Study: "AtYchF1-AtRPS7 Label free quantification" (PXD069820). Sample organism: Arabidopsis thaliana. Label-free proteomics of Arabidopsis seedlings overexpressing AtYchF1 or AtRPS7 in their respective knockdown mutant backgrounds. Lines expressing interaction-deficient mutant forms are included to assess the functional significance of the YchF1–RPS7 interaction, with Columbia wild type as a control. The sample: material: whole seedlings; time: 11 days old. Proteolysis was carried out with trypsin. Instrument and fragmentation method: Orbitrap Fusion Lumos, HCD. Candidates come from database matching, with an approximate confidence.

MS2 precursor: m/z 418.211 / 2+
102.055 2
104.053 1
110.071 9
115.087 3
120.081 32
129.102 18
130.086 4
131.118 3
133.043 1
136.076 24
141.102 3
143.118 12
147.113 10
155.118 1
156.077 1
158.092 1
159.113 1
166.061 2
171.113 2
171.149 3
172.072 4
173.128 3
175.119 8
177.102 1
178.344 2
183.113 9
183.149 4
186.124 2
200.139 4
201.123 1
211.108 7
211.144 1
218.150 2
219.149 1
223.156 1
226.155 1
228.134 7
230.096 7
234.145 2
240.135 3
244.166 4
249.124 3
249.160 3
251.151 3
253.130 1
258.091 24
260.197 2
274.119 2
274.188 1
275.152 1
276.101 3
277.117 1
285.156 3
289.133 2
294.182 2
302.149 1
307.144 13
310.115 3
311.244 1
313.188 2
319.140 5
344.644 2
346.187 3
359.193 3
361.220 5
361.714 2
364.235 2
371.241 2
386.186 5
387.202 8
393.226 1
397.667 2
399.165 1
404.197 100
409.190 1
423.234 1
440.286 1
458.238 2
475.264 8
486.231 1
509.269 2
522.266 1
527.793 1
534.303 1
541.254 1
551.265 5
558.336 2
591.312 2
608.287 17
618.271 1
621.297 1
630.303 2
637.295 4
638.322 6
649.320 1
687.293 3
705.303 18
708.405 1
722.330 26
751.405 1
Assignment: INGFPC[Carbamidomethyl]K
Conf.: about even
Other contenders: LNGFPC[Carbamidomethyl]K (about even)
Observed mass: 834.407 Da
Peak identities for the leading candidate:
- 120.081: imm. F
- 129.102: y_1-H2O
- 130.086: y_1-NH3
- 133.043: imm. C(cam)
- 147.113: y_1
- 172.072: int NG
- 200.139: a_2
- 211.108: b_2-NH3
- 228.134: b_2
- 230.096: int PC[Carbamidomethyl]-CO
- 258.091: int PC[Carbamidomethyl]
- 285.156: b_3
- 289.133: y_2-H2O
- 302.149: int GFP
- 307.144: y_2
- 319.140: int NGF
- 386.186: y_3-H2O
- 404.197: y_3
- 551.265: y_4
- 608.287: y_5
- 705.303: y_6-NH3
- 722.330: y_6